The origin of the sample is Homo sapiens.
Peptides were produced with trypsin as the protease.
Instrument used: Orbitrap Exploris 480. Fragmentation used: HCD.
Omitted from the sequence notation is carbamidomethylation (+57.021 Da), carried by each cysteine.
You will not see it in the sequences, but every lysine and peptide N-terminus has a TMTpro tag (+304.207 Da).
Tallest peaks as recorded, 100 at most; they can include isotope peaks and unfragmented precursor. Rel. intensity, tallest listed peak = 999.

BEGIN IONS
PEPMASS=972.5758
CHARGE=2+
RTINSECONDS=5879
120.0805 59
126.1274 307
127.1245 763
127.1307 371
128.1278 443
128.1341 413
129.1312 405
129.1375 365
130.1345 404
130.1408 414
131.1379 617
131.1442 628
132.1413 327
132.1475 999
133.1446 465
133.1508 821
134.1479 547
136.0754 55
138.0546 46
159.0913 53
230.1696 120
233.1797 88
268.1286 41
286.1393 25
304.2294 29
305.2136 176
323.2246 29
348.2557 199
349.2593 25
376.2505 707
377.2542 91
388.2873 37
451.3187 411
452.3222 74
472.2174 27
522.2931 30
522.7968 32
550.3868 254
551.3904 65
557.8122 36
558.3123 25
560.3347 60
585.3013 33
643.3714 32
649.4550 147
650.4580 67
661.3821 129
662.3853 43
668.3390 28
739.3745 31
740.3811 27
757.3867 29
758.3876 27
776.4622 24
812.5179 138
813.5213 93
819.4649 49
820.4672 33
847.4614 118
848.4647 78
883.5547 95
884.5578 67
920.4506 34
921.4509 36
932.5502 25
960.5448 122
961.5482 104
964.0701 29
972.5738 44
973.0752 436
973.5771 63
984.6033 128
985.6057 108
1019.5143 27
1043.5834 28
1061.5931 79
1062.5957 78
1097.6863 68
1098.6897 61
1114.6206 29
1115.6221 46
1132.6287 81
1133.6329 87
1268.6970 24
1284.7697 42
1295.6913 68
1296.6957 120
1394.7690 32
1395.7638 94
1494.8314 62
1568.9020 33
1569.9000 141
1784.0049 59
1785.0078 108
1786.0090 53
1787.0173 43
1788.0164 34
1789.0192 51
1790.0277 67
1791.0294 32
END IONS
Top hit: APSTWLTAYVVK (almost certain)
Mass error: -0.4 ppm
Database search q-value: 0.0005
Measured neutral mass: 1943.137 Da
Peak labels: 126.1274 (tag reporter) | 127.1245 (tag reporter) | 127.1307 (tag reporter) | 128.1278 (tag reporter) | 128.1341 (tag reporter) | 129.1312 (tag reporter) | 129.1375 (tag reporter) | 130.1345 (tag reporter) | 130.1408 (tag reporter) | 131.1379 (tag reporter) | 131.1442 (tag reporter) | 132.1413 (tag reporter) | 132.1475 (tag reporter) | 133.1446 (tag reporter) | 133.1508 (tag reporter) | 134.1479 (tag reporter) | 136.0754 (Y immonium) | 159.0913 (W immonium) | 268.1286 (PST-H2O internal) | 286.1393 (PST internal) | 305.2136 (whole tag) | 348.2557 (a1) | 349.2593 (a1 13C) | 376.2505 (b1) | 377.2542 (b1 13C) | 451.3187 (y1) | 452.3222 (y1 13C) | 472.2174 (PSTW internal) | 550.3868 (y2) | 551.3904 (y2 13C) | 560.3347 (b3) | 585.3013 (PSTWL internal) | 643.3714 (b4-H2O) | 649.4550 (y3) | 650.4580 (y3 13C) | 661.3821 (b4) | 662.3853 (b4 13C) | 812.5179 (y4) | 813.5213 (y4 13C) | 819.4649 (a5) | 820.4672 (a5 13C) | 847.4614 (b5) | 848.4647 (b5 13C) | 883.5547 (y5) | 884.5578 (y5 13C) | 932.5502 (a6) | 960.5448 (b6) | 961.5482 (b6 13C) | 972.5738 (precursor++) | 984.6033 (y6) | 985.6057 (y6 13C) | 1043.5834 (b7-H2O) | 1061.5931 (b7) | 1062.5957 (b7 13C) | 1097.6863 (y7) | 1098.6897 (y7 13C) | 1114.6206 (b8-H2O) | 1132.6287 (b8) | 1133.6329 (b8 13C) | 1295.6913 (b9) | 1394.7690 (b10) | 1568.9020 (y11)